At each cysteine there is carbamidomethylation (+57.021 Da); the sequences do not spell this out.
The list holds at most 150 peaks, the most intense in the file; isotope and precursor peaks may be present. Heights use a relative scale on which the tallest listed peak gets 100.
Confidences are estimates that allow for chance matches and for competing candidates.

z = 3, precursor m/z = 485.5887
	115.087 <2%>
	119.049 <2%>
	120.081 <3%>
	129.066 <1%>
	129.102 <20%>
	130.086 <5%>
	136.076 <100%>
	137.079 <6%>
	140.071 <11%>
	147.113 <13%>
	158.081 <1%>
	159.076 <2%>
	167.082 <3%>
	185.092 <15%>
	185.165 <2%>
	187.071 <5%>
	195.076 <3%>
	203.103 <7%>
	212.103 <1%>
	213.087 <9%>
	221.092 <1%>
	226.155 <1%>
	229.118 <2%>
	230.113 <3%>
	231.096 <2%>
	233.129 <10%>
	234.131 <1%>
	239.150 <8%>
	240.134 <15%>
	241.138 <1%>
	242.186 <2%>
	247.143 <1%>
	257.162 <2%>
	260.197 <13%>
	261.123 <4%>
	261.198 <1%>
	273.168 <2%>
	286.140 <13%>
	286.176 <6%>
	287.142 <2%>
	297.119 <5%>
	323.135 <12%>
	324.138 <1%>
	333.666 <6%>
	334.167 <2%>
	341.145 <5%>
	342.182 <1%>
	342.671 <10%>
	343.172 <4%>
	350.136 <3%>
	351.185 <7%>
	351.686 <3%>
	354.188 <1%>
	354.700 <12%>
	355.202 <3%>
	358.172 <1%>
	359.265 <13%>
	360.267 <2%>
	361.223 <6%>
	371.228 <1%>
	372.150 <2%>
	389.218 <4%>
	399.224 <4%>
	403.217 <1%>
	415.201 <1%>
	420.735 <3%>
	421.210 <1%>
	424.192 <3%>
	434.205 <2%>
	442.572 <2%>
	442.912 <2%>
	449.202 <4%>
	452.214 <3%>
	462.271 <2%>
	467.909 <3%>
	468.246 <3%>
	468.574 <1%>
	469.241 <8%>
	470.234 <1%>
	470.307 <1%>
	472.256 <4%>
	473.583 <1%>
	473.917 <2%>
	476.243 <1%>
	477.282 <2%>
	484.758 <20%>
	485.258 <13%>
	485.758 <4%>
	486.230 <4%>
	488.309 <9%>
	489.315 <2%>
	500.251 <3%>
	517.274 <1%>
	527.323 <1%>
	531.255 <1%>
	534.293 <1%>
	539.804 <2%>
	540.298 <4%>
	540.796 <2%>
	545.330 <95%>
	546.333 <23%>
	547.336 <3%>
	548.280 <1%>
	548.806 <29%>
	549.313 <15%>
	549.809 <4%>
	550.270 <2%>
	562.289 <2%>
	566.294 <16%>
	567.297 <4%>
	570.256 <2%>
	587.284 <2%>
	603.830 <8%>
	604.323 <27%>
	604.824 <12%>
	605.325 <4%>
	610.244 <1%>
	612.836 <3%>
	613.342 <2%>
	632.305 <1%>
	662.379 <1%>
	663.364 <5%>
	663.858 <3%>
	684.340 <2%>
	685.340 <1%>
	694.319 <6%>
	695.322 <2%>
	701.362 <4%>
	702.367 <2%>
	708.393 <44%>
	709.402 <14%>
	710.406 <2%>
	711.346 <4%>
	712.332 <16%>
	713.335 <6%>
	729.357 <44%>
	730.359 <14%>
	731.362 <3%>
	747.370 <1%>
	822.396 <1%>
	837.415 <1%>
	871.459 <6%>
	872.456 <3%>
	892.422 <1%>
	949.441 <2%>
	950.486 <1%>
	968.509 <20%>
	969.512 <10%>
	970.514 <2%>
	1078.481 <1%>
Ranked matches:
1. ETQKPYYGEVIK [confident]
Monoisotopic mass: 1453.7453 Da
Precursor mass error: -0.7 ppm
Share of listed intensity explained: 71%
Observed mass: 1453.744 Da
Residues the ladder does not order: none
Peak annotations: 129.102 is y1-H2O | 130.086 is y1-NH3 | 136.076 is Imm-Y | 137.079 is Imm-Y iso1 | 147.113 is y1 | 159.076 is internal GE-CO | 187.071 is internal GE | 203.103 is a2 | 212.103 is internal TQ-H2O | 213.087 is b2-H2O | 221.092 is internal YG | 226.155 is internal KP | 229.118 is internal EV | 230.113 is internal TQ | 231.096 is b2 | 233.129 is internal PY-CO | 234.131 is internal PY-CO iso1 | 242.186 is y2-H2O | 257.162 is internal QK | 260.197 is y2 | 261.123 is internal PY | 261.198 is y2 iso1 | 273.168 is y5++ | 286.140 is internal GEV | 287.142 is internal GEV iso1 | 341.145 is b3-H2O | 350.136 is internal YGE | 354.700 is y6++ | 355.202 is y6++ iso1 | 359.265 is y3 | 360.267 is y3 iso1 | 389.218 is internal KPY | 399.224 is internal GEVI | 442.572 is y11+++ | 449.202 is internal YGEV | 469.241 is b4-H2O | 476.243 is y8-NH3++ | 488.309 is y4 | 489.315 is y4 iso1 | 517.274 is internal QKPY | 527.323 is y5-H2O | 539.804 is y9-H2O++ | 540.298 is y9-NH3++ | 540.796 is y9-NH3++ iso1 | 545.330 is y5 | 546.333 is y5 iso1 | 547.336 is y5 iso2 | 548.806 is y9++ | 549.313 is y9++ iso1 | 566.294 is b5-H2O | 567.297 is b5-H2O iso1 | 603.830 is y10-H2O++ | 604.323 is y10-NH3++ | 604.824 is y10-NH3++ iso1 | 605.325 is y10-NH3++ iso2 | 612.836 is y10++ | 613.342 is y10++ iso1 | 663.364 is y11++ | 708.393 is y6 | 709.402 is y6 iso1 | 710.406 is y6 iso2 | 729.357 is b6-H2O | 730.359 is b6-H2O iso1 | 731.362 is b6-H2O iso2 | 747.370 is b6 | 871.459 is y7 | 872.456 is y7 iso1 | 892.422 is b7-H2O | 949.441 is b8-H2O | 968.509 is y8 | 969.512 is y8 iso1 | 970.514 is y8 iso2 | 1078.481 is b9-H2O

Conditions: Sample details: run type: standard. Fragmentation: HCD. Sample: chemically synthesised peptides.